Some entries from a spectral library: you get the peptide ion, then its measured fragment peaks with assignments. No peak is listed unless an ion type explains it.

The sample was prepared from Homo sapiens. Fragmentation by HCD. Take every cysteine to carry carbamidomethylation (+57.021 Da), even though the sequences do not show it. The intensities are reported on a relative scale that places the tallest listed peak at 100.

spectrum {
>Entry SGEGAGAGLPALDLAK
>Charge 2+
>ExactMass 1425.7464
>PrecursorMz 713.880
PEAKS
(727.438 100) y7, (397.210 57) int. PALD, (897.544 36) y9, (129.103 33) y1-H2O, (1025.602 24) y11, (169.098 21) int. PA, (446.262 19) y4, (147.114 18) y1
(187.072 16) int. GE, (510.294 16) int. PALDL, (282.181 15) int. LPA, (331.235 14) y3, (141.103 13) int. PA-CO, (630.384 13) y6, (559.346 12) y5, (682.320 11) b9-H2O
(581.333 11) int. PALDLA, (300.156 10) int. ALD, (244.094 10) int. GEG, (313.115 10) b4-H2O, (512.211 10) b7-H2O, (130.087 9) y1-NH3, (145.061 8) b2, (201.124 6) y2-NH3
(218.150 6) y2, (441.173 6) b6-H2O, (569.238 6) b8-H2O, (840.518 5) y8, (384.152 4) b5-H2O, (256.094 4) b3-H2O, (129.066 4) int. GA, (186.088 4) int. GAG
}
Confidence in the match: near certain, 99%

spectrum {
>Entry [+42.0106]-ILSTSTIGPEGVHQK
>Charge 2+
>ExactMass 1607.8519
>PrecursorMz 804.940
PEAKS
(851.441 100) y8, (439.257 39) b4-H2O, (269.187 35) b2, (794.417 34) y7, (412.230 27) y3, (964.529 24) y9, (1152.604 24) y11, (338.208 20) b3-H2O
(627.334 18) y12²⁺, (1065.583 15) y10, (526.289 15) b5-H2O, (356.218 13) b3, (1253.637 13) y12, (740.427 12) b7-H2O, (568.320 11) y5, (1341.693 11) y13 iso1
(457.268 10) b4, (258.145 7) y2-NH3, (727.391 7) y14²⁺, (1340.690 7) y13, (670.850 7) y13²⁺, (275.173 7) y2, (147.114 6) y1, (173.129 4) int. LS-CO
(833.431 3) y8-H2O, (201.124 3) int. LS, (266.126 3) int. HQ, (171.078 3) int. ST-H2O, (128.108 3) a1, (341.147 3) int. GPEG, (129.103 2) y1-H2O, (156.103 2) b1
(189.087 2) int. ST, (110.072 2) imm(H), (130.087 2) y1-NH3, (426.227 2) y8²⁺
}
Confidence in the match: near certain, 99%